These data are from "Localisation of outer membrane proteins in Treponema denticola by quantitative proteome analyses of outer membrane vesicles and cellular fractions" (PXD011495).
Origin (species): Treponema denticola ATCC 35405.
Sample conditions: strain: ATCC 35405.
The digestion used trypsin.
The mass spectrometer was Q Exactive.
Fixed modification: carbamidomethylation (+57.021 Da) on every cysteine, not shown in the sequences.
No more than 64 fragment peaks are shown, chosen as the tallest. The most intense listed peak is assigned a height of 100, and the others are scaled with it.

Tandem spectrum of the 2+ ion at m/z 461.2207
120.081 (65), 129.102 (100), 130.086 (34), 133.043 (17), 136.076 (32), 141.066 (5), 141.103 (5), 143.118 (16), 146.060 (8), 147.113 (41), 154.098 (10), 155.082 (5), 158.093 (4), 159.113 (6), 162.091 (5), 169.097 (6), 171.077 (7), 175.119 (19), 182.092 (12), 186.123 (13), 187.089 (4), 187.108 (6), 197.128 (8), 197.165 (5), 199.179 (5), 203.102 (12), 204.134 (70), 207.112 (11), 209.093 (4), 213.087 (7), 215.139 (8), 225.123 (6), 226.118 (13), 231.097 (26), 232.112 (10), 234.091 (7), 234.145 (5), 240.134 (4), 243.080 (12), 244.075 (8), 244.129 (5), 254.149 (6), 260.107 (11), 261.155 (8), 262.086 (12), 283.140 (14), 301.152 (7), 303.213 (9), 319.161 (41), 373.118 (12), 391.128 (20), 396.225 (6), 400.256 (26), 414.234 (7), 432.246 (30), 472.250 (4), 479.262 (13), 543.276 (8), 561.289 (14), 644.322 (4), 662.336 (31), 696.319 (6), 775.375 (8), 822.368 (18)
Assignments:
147.11  y1 +K
204.13  y2 +G
319.16  y3 +D
432.25  y4 +L
561.29  y5 +E
662.34  y6 +T
822.37  y7 +C
260.11  b2 +VC
129.10  y1-H2O
130.09  y1-NH3
186.12  y2-H2O
187.11  y2-NH3
301.15  y3-H2O
414.23  y4-H2O
543.28  y5-H2O
644.32  y6-H2O
232.11  a2
373.12  internal CTE-H2O
391.13  internal CTE
133.04  immonium C(cam)
Peptide call: VCTELDGK
P(correct): 99%
Formula: C37H64N10O15S
Calculated monoisotopic mass: 920.4273 Da
Share of listed intensity explained: 51%
Bond coverage: 7 of 7
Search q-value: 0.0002
Stretches of unproven order: none